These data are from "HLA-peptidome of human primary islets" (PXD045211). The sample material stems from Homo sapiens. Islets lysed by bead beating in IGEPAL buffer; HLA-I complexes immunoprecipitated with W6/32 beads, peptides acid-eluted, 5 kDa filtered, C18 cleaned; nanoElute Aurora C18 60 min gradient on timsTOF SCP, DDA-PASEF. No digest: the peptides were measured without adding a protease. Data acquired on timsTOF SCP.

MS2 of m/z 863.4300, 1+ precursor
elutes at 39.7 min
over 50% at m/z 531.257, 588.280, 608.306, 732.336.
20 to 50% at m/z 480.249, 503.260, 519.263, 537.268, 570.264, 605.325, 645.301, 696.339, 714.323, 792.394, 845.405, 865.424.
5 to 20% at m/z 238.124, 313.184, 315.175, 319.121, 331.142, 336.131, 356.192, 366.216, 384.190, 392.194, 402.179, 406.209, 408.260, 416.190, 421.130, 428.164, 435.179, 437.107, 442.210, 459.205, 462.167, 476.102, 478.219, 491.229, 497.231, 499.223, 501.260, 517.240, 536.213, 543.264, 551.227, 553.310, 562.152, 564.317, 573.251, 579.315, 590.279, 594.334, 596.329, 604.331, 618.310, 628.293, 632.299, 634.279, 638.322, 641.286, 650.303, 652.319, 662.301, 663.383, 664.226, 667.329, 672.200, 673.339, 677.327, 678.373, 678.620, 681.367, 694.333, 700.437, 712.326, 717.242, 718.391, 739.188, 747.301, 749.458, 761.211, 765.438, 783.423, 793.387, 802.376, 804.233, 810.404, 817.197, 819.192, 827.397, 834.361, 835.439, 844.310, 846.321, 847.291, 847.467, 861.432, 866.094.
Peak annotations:
356.192  a5
384.190  b5
480.249  y5
503.260  a6
517.240  int(PSAGFG)
519.263  y6-H2O
531.257  b6
537.268  y6
570.264  b7-H2O
588.280  b7
608.306  y7
645.301  b8
677.327  y8-H2O
714.323  b9-H2O
732.336  b9
792.394  y9
793.387  y9 isotope
Interpretation: APSAGFGGSL (prob. 0.99)
Mods: none
Elemental formula: C38H58N10O13
Calculated mass: 862.4185 Da
Explained intensity: 39%